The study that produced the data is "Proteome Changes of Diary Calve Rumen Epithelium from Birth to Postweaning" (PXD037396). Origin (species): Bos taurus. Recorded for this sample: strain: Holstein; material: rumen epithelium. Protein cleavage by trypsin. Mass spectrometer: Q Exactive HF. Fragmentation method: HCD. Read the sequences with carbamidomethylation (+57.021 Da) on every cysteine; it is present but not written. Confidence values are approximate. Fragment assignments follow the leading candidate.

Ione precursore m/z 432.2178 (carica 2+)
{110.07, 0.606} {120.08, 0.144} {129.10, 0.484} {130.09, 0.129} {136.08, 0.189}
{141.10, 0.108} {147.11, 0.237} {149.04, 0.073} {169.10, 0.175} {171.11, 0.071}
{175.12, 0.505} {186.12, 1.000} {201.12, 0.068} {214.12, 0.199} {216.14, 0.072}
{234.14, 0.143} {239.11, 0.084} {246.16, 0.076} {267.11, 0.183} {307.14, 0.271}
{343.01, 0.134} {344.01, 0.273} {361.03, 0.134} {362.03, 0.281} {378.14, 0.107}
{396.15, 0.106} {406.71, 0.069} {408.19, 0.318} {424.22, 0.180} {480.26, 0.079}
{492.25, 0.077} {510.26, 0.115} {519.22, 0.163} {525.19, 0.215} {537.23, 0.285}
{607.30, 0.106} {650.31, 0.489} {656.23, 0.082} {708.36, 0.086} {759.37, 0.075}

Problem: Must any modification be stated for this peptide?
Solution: No modification to report.

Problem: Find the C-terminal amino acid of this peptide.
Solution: K, lysine.

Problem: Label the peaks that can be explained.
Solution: {"y1+": 147.11, "y2+": 307.14, "y3+": 408.19, "y4+": 537.23, "y5+": 650.31, "b2+": 214.12, "y1-H2O+": 129.10, "y1-NH3+": 130.09, "y4-H2O+": 519.22, "a2+": 186.12}

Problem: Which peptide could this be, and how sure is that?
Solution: NVIETCK - 0.99

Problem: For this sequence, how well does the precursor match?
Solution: Taking 432.2182 as the calculated m/z, the error equals -0.9 ppm.

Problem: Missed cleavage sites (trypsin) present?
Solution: No missed cleavages.

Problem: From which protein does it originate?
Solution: Sterol-4-alpha-carboxylate 3-dehydrogenase, decarboxylating (NSDHL, Q3ZBE9), residues 110 to 116.

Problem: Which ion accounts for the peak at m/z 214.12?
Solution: m/z 214.12 is labelled b2+, which refers to the first 2 residues (NV), charge 1+.